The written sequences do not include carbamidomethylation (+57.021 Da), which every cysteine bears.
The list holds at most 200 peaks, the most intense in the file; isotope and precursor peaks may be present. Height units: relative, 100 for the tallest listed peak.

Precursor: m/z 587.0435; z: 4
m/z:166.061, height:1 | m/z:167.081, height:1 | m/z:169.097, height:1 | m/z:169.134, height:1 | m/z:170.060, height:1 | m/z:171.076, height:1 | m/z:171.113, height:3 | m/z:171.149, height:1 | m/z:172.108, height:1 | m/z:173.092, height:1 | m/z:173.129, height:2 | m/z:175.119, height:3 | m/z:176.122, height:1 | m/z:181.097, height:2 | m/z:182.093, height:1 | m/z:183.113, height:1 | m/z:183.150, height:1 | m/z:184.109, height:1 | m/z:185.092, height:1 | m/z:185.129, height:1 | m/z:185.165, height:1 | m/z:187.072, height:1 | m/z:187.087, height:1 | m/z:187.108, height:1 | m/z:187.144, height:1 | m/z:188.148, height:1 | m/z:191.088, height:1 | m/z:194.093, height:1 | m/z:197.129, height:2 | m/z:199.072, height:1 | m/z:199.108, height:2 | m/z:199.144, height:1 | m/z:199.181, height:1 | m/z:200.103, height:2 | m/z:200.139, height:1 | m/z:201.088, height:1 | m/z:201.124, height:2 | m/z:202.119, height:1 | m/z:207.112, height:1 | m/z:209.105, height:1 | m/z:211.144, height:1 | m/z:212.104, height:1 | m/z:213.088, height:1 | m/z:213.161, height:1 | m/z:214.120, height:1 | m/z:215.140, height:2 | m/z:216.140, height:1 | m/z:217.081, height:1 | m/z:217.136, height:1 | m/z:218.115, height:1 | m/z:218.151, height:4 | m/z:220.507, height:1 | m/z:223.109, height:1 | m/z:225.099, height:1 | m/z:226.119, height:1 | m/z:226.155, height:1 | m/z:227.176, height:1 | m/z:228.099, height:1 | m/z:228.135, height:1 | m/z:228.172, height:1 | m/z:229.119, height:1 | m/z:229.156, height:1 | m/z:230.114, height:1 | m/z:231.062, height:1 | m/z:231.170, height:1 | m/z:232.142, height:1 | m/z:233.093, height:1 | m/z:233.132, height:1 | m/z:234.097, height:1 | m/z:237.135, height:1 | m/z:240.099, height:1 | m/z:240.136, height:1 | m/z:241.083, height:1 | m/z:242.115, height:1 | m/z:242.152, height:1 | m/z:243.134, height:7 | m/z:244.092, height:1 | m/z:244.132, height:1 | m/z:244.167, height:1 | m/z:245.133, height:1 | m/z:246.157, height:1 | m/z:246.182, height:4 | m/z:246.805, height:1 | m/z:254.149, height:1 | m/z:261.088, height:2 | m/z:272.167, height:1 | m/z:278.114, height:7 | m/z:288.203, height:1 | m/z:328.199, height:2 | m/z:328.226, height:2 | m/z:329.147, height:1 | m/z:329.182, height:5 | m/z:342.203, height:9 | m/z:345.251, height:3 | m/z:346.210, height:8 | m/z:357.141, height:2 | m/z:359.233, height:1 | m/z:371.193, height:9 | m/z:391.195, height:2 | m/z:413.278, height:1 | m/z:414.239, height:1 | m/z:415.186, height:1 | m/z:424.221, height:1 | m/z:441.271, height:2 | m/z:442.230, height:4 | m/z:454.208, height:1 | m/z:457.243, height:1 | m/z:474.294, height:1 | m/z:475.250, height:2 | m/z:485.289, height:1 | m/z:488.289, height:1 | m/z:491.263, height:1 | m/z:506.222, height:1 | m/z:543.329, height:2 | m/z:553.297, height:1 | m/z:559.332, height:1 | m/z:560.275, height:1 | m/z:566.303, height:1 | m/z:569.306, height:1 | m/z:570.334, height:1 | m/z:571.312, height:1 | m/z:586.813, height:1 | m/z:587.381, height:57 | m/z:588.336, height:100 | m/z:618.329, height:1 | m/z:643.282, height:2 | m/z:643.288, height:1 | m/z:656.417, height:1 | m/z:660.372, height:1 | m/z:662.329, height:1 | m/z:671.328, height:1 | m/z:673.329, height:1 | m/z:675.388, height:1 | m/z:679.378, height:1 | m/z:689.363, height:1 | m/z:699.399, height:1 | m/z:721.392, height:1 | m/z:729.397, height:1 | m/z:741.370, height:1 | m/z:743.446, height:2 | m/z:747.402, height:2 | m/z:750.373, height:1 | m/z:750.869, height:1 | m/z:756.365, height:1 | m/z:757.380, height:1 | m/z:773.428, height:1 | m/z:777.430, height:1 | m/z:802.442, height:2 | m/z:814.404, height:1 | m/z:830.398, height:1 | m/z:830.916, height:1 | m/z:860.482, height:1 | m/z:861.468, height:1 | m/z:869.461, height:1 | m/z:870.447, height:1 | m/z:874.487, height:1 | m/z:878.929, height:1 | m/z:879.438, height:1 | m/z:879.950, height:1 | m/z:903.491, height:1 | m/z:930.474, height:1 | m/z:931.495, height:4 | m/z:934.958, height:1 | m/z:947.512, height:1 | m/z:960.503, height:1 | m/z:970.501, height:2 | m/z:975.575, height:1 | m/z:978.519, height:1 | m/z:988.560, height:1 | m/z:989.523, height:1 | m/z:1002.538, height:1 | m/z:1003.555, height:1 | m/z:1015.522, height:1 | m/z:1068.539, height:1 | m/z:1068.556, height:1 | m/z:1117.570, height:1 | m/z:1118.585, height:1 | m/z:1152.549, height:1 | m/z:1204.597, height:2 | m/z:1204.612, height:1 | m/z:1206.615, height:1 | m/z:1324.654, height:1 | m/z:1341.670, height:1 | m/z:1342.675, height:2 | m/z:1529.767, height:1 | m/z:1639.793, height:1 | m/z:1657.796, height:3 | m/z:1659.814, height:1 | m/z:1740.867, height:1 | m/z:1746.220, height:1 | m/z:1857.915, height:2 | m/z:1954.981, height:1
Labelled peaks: 175.119 y1 | 176.122 y1 iso1 | 261.088 b2-NH3 | 278.114 b2 | 391.195 b3 | 506.222 y4 | 643.282 y5 | 662.329 y11-H2O++ | 671.328 y11++ | 741.370 y13-H2O++ | 750.373 y13++ | 750.869 y13++ iso1 | 756.365 y6 | 869.461 y7 | 878.929 y16++ | 879.438 y16++ iso1 | 970.501 y8 | 1117.570 y9 | 1204.597 y10 | 1341.670 y11 | 1639.793 y15-H2O | 1657.796 y15 | 1857.915 y17 | 1954.981 b18
Match: YNIPTVGTSAHSFTLLHDSER - 99%
Elemental formula: C103H157N29O34 | Precursor mass error: +0.1 ppm | Intensity explained: 10% | Backbone bonds with an ion: 16 of 20 | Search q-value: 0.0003 | Species: Streptomyces rimosus | Neutral mass: 2344.145 Da | Residues whose order the peaks leave open: Y1-N2, G7-T8, S9-A10, S19-E20

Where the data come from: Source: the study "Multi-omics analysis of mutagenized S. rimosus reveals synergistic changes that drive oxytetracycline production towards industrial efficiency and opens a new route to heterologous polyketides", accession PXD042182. Taxonomy: Streptomyces rimosus subsp. rimosus. Conditions of this sample: material: cells. Enzyme used for proteolysis: trypsin. The instrument in this experiment was Q Exactive HF. The software merged each recognised isotope cluster into one peak at charge 1.